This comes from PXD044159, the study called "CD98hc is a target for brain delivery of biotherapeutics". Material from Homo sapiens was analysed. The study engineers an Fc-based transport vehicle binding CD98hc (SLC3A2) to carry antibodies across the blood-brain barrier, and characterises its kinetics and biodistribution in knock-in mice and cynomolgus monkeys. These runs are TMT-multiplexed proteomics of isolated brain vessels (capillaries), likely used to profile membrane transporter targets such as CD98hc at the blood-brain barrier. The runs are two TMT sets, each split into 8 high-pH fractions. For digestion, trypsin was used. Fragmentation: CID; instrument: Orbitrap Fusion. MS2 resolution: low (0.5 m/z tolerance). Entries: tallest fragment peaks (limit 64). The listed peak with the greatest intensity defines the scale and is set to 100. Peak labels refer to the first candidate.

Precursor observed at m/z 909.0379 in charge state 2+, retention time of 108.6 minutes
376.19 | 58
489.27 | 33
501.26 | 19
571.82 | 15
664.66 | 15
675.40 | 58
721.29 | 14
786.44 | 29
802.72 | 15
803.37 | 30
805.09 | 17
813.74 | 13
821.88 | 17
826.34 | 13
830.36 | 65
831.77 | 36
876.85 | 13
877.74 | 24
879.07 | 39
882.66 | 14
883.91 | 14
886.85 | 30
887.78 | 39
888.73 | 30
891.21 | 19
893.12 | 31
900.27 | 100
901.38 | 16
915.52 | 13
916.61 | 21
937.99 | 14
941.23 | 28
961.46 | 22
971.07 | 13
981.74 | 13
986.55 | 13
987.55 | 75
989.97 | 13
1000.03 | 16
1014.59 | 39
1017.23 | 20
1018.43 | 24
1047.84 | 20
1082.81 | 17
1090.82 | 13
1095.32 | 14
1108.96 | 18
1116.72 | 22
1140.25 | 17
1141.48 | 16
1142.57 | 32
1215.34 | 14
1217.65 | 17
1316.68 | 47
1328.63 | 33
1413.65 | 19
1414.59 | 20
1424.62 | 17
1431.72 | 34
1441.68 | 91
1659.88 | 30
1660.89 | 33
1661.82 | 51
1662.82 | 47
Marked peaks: 900.27 (prec-H2O++), 1441.68 (b10+), 987.55 (y6+), 830.36 (b5+), 376.19 (y1+), 675.40 (y3+), 1316.68 (y9+), 1014.59 (b7+), 1431.72 (y10+), 489.27 (y2+), 1328.63 (b9+), 1142.57 (b8+), 803.37 (y4+), 786.44 (y4-NH3+), 1116.72 (y7+), 916.61 (y5+), 1413.65 (y10-H2O+ or a10+), 501.26 (b2+), 1217.65 (y8+), 1424.62 (b10-NH3+), 571.82 (b8++), 721.29 (b10++)
Peptide call: [+229.1629]-RDVTEAIQWIK[+229.1629] (confident)
Precursor mass error: -0.0 ppm
Cleavages seen: 10 of 10
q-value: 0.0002
From protein: Spectrin alpha chain, erythrocytic 1 (SPTA1, P02549)
Taxon: Homo sapiens
Neutral mass: 1816.061 Da